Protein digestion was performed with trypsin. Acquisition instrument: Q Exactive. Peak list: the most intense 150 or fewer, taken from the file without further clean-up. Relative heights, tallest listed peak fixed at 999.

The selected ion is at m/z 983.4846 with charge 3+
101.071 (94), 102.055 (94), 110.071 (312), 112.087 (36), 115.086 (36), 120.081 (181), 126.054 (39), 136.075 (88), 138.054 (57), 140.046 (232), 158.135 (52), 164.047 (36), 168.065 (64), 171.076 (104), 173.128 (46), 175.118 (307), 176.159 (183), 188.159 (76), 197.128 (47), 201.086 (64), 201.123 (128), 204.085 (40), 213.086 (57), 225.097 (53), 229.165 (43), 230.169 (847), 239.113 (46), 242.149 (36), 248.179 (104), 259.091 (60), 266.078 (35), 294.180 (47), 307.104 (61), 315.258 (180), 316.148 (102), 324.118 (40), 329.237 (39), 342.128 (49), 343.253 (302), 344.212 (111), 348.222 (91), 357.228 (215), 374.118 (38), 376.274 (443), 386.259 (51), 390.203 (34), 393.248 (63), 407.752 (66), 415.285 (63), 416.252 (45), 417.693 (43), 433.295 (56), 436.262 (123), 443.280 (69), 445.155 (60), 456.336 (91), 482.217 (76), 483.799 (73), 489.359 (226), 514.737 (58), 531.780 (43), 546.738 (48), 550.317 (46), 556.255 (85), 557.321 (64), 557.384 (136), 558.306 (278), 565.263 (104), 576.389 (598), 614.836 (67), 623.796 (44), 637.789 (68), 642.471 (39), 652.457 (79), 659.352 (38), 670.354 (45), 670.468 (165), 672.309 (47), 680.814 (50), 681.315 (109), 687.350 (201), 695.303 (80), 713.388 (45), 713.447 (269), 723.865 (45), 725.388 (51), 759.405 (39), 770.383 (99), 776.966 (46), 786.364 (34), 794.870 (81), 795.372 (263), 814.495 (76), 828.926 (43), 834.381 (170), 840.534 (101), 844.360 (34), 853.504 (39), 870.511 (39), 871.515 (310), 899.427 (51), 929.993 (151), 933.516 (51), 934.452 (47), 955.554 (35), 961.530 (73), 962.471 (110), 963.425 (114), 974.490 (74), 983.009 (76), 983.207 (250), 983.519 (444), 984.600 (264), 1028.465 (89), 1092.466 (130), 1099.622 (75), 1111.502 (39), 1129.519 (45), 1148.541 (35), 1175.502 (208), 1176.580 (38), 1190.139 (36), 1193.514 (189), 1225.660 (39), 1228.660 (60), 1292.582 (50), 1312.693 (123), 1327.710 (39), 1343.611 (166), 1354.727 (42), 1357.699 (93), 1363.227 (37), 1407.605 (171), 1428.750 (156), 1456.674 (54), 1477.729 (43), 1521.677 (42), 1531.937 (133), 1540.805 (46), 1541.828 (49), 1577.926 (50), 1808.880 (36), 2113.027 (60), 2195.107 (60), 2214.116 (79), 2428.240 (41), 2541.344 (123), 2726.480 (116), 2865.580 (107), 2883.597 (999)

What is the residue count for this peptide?
Residue count: 22.

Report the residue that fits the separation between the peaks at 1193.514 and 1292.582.
Measured gap 99.068 versus residue mass 99.068: a match to valine (V).

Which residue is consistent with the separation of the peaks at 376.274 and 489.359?
For a gap of 113.085, the match is leucine or isoleucine (L/I), with residue mass 113.084.

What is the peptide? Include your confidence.
(tmt)-NVDEM(ox)EETVDIAEEDLGTHSIK(tmt) [firm]

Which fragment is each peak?
230.169 is intact tag | 576.389 is y3 | 376.274 is y1 | 110.071 is Imm-H | 871.515 is y6 | 558.306 is b3 | 713.447 is y4 | 489.359 is y2 | 357.228 is y4^2+ | 1175.502 is b8-18 | 687.350 is b4 | 1193.514 is b8 | 1407.605 is b10 | 834.381 is b5 | 1343.611 is b10-64 | 1428.750 is y11 | 1092.466 is b7 | 436.262 is y6^2+ | 963.425 is b6 | 344.212 is b1 | 316.148 is TVD internal | 770.383 is b5-64 | 102.055 is Imm-E | 1357.699 is y10 | 348.222 is y4-18^2+ | 1028.465 is b7-64 | 814.495 is y5 | 1099.622 is y8 | 483.799 is y7-18^2+ | 443.280 is b2 | 614.836 is y9^2+ | 407.752 is y5^2+ | 415.285 is a2 | 445.155 is AEED internal | 1228.660 is y9 | 899.427 is b6-64 | 1292.582 is b9 | 1541.828 is y12 | 550.317 is y8^2+ | 1129.519 is b8-64 | 670.354 is y10-18^2+ | 828.926 is y13^2+ | 853.504 is y6-18 | 659.352 is a4 | 374.118 is EED internal

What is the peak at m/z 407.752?
You are looking at y5^2+ at m/z 407.752, which corresponds to the last 5 residues (THSIK), charge 2+.

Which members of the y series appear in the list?
y1, y2, y3, y4, y5, y6, y8, y9, y10, y11, y12 and y13.

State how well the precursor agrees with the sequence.
The calculated m/z comes out at 983.4864, for an error of -1.8 ppm.